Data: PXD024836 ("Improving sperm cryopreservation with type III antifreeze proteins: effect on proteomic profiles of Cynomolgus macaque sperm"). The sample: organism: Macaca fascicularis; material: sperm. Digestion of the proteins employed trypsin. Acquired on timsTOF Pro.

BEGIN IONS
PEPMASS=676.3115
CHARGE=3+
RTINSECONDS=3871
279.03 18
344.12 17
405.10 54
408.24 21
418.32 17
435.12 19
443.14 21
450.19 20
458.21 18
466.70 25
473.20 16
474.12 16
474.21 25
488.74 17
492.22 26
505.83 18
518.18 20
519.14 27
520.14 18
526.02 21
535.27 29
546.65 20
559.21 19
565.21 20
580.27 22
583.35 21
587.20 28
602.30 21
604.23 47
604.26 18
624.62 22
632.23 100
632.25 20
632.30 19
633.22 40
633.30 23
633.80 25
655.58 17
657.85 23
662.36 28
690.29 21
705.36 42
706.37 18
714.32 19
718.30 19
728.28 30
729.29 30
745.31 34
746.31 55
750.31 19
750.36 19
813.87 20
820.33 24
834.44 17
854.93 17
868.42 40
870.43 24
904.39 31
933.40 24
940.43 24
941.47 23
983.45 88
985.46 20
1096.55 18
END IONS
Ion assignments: y5 at 705.36; y6 at 868.42; y7 at 983.45; y8 at 1096.55; b3 at 405.10; b4 at 519.14; b5 at 632.23; b6 at 745.31; y9-NH3++ at 633.30; b6-NH3 at 728.28; a5 at 604.23; y9-NH3++ M+1 at 633.80
Putative peptide: C(+57.02)DENILWLDYK(+43.01)NIC(+57.02)K
Assignment confidence: weak
Alternatives: C(+57.02)DENILWLDYKNIC(+57.02)K(+43.01) (weak)
The site of the modification is ambiguous.
Neutral mass: 2025.913 Da